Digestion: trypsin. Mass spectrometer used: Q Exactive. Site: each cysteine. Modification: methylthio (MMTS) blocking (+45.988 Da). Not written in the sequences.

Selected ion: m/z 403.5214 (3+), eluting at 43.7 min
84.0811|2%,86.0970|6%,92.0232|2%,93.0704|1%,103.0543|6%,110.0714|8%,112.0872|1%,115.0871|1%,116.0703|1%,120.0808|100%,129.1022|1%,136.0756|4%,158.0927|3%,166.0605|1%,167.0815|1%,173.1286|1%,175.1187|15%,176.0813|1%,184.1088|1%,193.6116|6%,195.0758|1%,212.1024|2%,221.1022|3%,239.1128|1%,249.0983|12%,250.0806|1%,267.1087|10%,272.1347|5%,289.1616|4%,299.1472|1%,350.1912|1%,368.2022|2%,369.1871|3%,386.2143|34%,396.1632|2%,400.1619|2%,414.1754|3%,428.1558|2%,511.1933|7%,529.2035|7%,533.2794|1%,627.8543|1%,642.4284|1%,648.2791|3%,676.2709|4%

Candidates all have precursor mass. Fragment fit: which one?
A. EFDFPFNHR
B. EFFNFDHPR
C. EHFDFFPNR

C
How many b and y ions match? 1 for A, 1 for B and 9 for C.

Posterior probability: 99%
Peak annotations: 110.0714 [imm H] | 112.0872 [imm R-NH3] | 120.0808 [imm F] | 158.0927 [y_1-NH3] | 175.1187 [y_1] | 184.1088 [int PN-CO] | 193.6116 [y_3(2+)] | 212.1024 [int PN] | 239.1128 [a_2] | 249.0983 [b_2-H2O] | 267.1087 [b_2] | 272.1347 [y_2-NH3] | 289.1616 [y_2] | 368.2022 [y_3-H2O] | 369.1871 [y_3-NH3] | 386.2143 [y_3] | 396.1632 [b_3-H2O] | 400.1619 [int HFD] | 414.1754 [b_3] | 511.1933 [b_4-H2O] | 529.2035 [b_4] | 533.2794 [y_4] | 648.2791 [a_5] | 676.2709 [b_5]